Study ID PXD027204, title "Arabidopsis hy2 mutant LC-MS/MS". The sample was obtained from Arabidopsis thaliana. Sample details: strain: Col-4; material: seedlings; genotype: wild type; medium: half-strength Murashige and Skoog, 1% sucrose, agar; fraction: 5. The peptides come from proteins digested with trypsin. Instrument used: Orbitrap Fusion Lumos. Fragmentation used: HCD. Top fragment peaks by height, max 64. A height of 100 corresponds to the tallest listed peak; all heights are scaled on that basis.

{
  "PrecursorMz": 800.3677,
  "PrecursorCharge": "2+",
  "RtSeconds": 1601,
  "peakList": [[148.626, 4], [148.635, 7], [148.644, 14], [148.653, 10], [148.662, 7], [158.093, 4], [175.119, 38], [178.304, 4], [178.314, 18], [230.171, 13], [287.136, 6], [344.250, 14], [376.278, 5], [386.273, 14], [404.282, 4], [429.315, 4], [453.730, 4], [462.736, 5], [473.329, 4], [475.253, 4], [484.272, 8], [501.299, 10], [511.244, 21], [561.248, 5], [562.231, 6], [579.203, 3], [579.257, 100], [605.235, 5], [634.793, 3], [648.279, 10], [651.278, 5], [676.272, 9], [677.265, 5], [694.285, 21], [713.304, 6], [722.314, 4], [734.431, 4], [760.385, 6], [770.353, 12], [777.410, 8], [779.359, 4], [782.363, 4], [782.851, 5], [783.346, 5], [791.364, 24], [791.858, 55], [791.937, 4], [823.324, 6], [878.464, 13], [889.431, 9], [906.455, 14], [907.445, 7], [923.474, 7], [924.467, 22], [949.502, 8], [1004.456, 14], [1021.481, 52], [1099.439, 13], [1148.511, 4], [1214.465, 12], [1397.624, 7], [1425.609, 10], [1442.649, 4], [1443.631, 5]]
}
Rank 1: [TMT6plex]-RDFEEN[Deamidated]GSMER [very strong, 99%]
Theoretical neutral mass: 1598.7198 Da
Explained intensity: 68%
Precursor neutral mass: 1598.721 Da
Order taken from the database: F3-E4, G7-E10
Ion assignments:
* 158.093 = y1-NH3
* 175.119 = y1
* 230.171 = whole tag
* 287.136 = y2-NH3
* 386.273 = b1
* 453.730 = b5 2+
* 484.272 = b2-NH3
* 501.299 = b2
* 511.244 = b6 2+
* 561.248 = y5-H2O
* 562.231 = y5-NH3
* 579.257 = y5
* 676.272 = y6-H2O
* 694.285 = y6
* 760.385 = b4-NH3
* 777.410 = b4
* 791.364 = precursor-H2O 2+
* 791.858 = precursor-NH3 2+
* 823.324 = y7
* 878.464 = a5
* 889.431 = b5-NH3
* 906.455 = b5
* 1004.456 = b6-NH3
* 1021.481 = b6
* 1099.439 = y9
* 1148.511 = b8-NH3
* 1214.465 = y10
* 1397.624 = a10
* 1425.609 = b10